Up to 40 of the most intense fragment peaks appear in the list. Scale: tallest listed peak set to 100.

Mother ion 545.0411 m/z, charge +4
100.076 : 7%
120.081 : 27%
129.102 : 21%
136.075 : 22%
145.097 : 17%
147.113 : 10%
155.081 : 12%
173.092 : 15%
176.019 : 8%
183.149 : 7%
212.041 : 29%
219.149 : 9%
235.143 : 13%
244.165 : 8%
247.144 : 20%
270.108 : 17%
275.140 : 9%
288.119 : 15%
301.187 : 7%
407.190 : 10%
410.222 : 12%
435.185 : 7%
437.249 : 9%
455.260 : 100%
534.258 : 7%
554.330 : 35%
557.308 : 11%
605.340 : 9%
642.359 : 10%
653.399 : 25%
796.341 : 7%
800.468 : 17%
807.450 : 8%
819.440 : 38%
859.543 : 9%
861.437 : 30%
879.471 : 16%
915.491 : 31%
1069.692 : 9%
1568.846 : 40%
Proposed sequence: SKELDNFC[Carbamidomethyl]NPIVYKPKPK [fairly confident, 90%]
Modified residues: carbamidomethylation on C8
Mass error: +0.1 ppm
Bonds covered: 5 of 17
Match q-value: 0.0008
From protein: Heat shock 70 kDa protein 4L (Hspa4l, P48722)
Protein positions: 775-792
Species: Mus musculus
Neutral mass: 2176.135 Da
Ion assignments: imm F (120.081); y1-H2O (129.102); imm Y (136.075); y1 (147.113); b3++ (173.092); y2 (244.165); y7 (859.543); y9 (1069.692)

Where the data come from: Sample origin: Mus musculus. Sample conditions: material: testis; genotype: wild type; treatment: anti-DNALI1 immunoprecipitation; extract: anti-DNALI1 immunoprecipitate; method: Orbitrap Fusion HCD DDA. Proteolysis was carried out with trypsin. Fragment m/z values are singly charged equivalents where a charge could be assigned, and as recorded otherwise.